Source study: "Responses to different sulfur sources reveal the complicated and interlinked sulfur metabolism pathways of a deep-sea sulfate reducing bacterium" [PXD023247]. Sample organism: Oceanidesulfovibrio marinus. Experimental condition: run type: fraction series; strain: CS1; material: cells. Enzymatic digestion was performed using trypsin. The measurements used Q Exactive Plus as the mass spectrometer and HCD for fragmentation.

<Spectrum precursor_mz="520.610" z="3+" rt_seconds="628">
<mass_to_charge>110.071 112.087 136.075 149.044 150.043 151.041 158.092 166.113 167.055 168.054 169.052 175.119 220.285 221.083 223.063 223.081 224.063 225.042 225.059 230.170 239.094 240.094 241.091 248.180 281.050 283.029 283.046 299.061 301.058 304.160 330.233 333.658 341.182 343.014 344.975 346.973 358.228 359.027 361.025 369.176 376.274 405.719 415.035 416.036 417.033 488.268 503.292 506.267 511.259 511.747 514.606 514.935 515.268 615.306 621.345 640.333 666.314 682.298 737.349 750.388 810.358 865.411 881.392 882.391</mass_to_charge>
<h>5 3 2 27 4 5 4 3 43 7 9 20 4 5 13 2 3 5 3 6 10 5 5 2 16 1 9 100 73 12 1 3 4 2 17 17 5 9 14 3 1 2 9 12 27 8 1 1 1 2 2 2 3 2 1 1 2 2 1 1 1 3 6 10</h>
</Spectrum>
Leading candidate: [TMT6plex]-YVEEGHGIDRR, probability 90%
Chemical formula: C64[13C]4H107N20[15N]O21; Share of listed intensity explained: 9%; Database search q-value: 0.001; Taxon: Oceanidesulfovibrio marinus; Residues the ladder does not order: Y1-E3, G5-D9
Ions assigned:
175.12	y1
166.11	y2 2+
405.72	y7 2+
621.35	b3
750.39	b4
615.31	b9 2+
158.09	y1-NH3
514.61	prec-H2O 3+
514.94	prec-NH3 3+
110.07	imm(H)
112.09	imm(R-NH3)
136.08	imm(Y)
230.17	tag ion
515.27	prec-NH3 3+ isotope